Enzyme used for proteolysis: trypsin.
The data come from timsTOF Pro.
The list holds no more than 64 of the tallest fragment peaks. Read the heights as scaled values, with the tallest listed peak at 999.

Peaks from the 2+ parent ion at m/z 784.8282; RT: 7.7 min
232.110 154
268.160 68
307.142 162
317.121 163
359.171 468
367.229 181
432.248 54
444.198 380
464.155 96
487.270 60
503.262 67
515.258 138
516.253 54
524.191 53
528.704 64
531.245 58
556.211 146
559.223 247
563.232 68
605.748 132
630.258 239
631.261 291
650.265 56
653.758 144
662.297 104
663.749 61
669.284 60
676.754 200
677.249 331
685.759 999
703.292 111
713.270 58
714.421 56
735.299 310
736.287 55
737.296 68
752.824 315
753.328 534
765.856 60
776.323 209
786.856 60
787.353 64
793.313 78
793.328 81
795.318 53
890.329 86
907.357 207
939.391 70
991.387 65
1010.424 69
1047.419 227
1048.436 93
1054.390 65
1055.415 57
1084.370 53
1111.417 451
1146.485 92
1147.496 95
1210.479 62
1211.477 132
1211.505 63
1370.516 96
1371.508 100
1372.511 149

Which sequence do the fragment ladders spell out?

Precursor m/z = 784.8282, charge = 2+, neutral mass = 1567.642 Da.

y ions read from the C-terminal end; the starting point is water plus a proton (19.018):
y2 307.142: +288.124 = maybe C(+57.02) + K; order not shown
y3 444.198: +137.056 = H
y4 559.223: +115.025 = D
y5 630.258: +71.035 = A
y6 793.328: +163.070 = Y
y7 907.357: +114.029 = N
y8 1054.390: +147.033 = M(+15.99)
y9 1111.417: +57.027 = G
y10 1210.479: +99.062 = V
y11 1370.516: +160.037 = C(+57.02)
Step from the final y ion to the whole peptide (MH+): 198.13 = maybe V + V

The b ladder begins at 1.007 (a proton) and is read from the N-terminus:
b? 359.171: +358.164 = an unresolved gap
b? 515.258: +156.087 = maybe R, or G + V; order not shown
b? 662.297: +147.039 = M(+15.99)
b? 939.391: +277.094 = maybe N + Y; order not shown
b? 1010.424: +71.033 = A

These steps get as far as [198.13]C[Carbamidomethyl]VGM[Oxidation]NYADH[288.124], leaving the gaps open.

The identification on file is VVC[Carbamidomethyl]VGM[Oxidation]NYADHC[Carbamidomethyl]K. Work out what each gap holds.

- VV: calculated 198.137, observed 198.13
- C[Carbamidomethyl]K: calculated 288.126, observed 288.124
The peptide's calculated mass is 1567.658 Da.

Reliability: near certain, 99%
Ion assignments: {"307.142": "y2", "317.121": "C[Carbamidomethyl]VG internal", "359.171": "b3", "444.198": "y3", "464.155": "C[Carbamidomethyl]VGM[Oxidation] internal", "515.258": "b5", "556.211": "y9²⁺", "559.223": "y4", "605.748": "y10²⁺", "630.258": "y5", "653.758": "y11-CH4SO²⁺", "662.297": "b6", "676.754": "y11-H2O²⁺", "677.249": "y11-NH3²⁺", "685.759": "y11²⁺", "703.292": "y12-CH4SO²⁺", "735.299": "y12²⁺", "752.824": "p-CH4SO²⁺", "753.328": "p-CH4SO²⁺ isotope", "776.323": "p-NH3²⁺", "793.328": "y6", "890.329": "y7-NH3", "907.357": "y7", "939.391": "b8", "1010.424": "b9", "1047.419": "y9-CH4SO", "1054.390": "y8", "1111.417": "y9", "1146.485": "y10-CH4SO", "1147.496": "y10-CH4SO isotope", "1210.479": "y10", "1370.516": "y11", "1371.508": "y11 isotope", "1372.511": "y11 2nd isotope"}